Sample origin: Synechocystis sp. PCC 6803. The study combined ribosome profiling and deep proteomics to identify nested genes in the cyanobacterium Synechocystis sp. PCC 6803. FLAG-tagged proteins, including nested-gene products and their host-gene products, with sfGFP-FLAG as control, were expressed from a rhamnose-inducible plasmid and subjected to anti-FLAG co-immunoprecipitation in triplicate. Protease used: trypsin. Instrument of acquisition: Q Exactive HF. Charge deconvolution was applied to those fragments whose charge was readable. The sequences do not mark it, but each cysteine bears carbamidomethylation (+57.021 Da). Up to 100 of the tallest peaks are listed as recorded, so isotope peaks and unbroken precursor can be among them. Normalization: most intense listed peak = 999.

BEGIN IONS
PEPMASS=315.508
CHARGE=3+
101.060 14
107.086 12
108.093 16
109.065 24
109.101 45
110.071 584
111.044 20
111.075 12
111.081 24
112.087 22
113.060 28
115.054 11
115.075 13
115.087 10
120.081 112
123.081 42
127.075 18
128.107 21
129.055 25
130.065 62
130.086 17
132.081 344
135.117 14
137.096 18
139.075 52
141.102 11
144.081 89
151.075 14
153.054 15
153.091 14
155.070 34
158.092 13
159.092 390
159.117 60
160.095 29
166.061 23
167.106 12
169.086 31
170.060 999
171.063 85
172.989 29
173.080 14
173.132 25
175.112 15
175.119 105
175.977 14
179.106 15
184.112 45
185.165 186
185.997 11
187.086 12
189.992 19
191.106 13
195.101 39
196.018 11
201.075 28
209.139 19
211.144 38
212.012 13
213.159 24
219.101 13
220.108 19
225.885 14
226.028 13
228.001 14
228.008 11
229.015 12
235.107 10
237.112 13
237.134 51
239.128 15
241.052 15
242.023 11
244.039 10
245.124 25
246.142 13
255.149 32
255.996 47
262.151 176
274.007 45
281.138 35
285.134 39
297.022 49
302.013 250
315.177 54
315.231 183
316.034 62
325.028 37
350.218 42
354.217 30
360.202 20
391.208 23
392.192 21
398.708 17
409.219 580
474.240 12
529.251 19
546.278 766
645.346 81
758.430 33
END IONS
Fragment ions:
ion	m/z
H immonium	110.071
H immonium M+1	111.075
R-NH3 immonium	112.087
F immonium	120.081
y1-NH3	158.092
W immonium	159.092
W immonium M+1	160.095
y1	175.119
int LV-CO	185.165
int VH-CO	209.139
int LV	213.159
int FS	235.107
int VH	237.134
y2-NH3	245.124
y2	262.151
int HF	285.134
int LVH	350.218
y3-H2O	391.208
y3-NH3	392.192
y3	409.219
y4-NH3	529.251
y4	546.278
y5	645.346
y6	758.430
First choice: WLVHFSR (prob. 0.99)
Modifications: none | Elemental formula: C46H65N13O9 | Intensity explained: 48% | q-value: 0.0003 | Taxon: Synechocystis sp. | Measured neutral mass: 943.502 Da | Order taken from the database: none